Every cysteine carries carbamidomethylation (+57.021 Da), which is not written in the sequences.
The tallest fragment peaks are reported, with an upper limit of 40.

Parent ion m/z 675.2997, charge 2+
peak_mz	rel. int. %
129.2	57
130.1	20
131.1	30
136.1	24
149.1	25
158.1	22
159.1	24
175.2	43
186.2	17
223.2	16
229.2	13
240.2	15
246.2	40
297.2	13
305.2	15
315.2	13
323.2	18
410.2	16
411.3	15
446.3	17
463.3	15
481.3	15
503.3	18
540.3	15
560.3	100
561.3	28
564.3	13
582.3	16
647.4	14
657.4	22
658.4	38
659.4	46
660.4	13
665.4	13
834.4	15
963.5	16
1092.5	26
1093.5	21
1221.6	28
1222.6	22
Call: KEEEMYMYAR (99%)
Mods: none
Formula: C58H88N14O19S2
Explained intensity: 33%
Backbone bonds with an ion: 8 of 9
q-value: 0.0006
Organism: Trypanosoma brucei
Neutral mass: 1348.585 Da
Order taken from the database: M7-Y8
Ions assigned:
  136.1 imm Y
  158.1 y1-NH3
  175.2 y1
  229.2 y2-NH3
  240.2 b2-H2O
  246.2 y2
  540.3 y4
  647.4 b5
  834.4 y6
  963.5 y7
  1092.5 y8
  1093.5 y8 iso1
  1221.6 y9
  1222.6 y9 iso1

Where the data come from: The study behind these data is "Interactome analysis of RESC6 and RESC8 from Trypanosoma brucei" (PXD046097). The specimen is from Trypanosoma brucei. Sample details: strain: procyclic form 29-13; material: mitochondrial extract; extract: streptavidin pulldown of biotinylated proteins; genotype: parental (no TurboID). The peptides result from digestion with trypsin. Measured on Orbitrap Fusion Lumos (HCD). Fragment m/z values are accurate only to about 0.5.